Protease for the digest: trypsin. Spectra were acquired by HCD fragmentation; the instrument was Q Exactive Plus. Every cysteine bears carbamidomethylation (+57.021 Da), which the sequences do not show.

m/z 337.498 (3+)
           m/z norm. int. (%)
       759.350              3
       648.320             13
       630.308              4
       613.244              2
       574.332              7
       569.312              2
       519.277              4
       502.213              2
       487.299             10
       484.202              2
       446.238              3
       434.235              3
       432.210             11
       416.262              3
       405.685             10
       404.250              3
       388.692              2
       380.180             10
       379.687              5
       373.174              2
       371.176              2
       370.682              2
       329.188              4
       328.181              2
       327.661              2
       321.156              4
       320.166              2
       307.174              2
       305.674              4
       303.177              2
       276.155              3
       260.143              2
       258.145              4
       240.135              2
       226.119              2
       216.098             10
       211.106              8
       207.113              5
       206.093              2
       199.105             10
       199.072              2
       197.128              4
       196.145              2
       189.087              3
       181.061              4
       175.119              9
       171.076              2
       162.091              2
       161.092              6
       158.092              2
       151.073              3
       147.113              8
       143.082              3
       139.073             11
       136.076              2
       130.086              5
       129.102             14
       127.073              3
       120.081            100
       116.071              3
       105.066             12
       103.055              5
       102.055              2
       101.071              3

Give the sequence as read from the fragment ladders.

For the precursor at m/z 337.498 in charge state 3+, the neutral mass is 1009.472 Da.

y ladder, read from the C-terminal end, beginning with water plus a proton (19.018):
y1 147.113: +128.095 = K
y2 276.155: +129.042 = E
y3 404.250: +128.095 = K
y4 519.277: +115.027 = D
y5 648.320: +129.043 = E
End of the y ladder to MH+: 362.16 = a stretch of undetermined residues

From these steps alone: <gap 362.16>EDKEK.

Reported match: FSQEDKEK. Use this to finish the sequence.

Gap 362.16 -> FSQ (362.159)
Calculated mass 1009.472 Da; observed 1009.472 Da.

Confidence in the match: very strong, 99%
Peaks accounted for: 147.113: y1, 276.155: y2, 404.250: y3, 519.277: y4, 260.143: y4++, 648.320: y5, 388.692: y6++, 432.210: y7++, 129.102: y1-H2O, 130.086: y1-NH3, 258.145: y2-H2O, 630.308: y5-H2O, 759.350: y6-NH3, 379.687: y6-H2O++, 380.180: y6-NH3++, 207.113: a2, 216.098: int SQ, 373.174: int EDK, 502.213: int EDKE, 101.071: imm(Q), 102.055: imm(E), 120.081: imm(F)